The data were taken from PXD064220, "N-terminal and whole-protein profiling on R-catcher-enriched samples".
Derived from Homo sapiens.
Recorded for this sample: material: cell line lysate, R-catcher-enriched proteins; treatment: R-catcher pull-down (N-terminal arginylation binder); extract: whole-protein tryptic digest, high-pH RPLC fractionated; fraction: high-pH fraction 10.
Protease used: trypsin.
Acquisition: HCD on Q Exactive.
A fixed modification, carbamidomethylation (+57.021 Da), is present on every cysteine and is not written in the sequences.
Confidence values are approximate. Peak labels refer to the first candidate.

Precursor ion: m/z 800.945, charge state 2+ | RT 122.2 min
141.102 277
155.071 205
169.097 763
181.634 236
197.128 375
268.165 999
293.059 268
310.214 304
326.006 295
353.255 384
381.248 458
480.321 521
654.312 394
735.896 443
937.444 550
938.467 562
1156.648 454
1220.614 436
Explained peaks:
937.444 → y8+
169.097 → b2+
268.165 → b3+
381.248 → b4+
480.321 → b5+
141.102 → a2+
353.255 → a4+
197.128 → internal PV
310.214 → internal PVL
Hits:
1. APVLVALALIECGM[+15.9949]K: 0.90
Mods: oxidation on M14
Share of listed intensity explained: 58%
Bonds covered: 5 of 14
Protein match: Protein tyrosine phosphatase type IVA 2 (PTP4A2, Q12974)
Position in protein: 108-122
Protein's organism: Homo sapiens
Order not fixed by the main ion series: A1-P2, A6-L7, A8-K15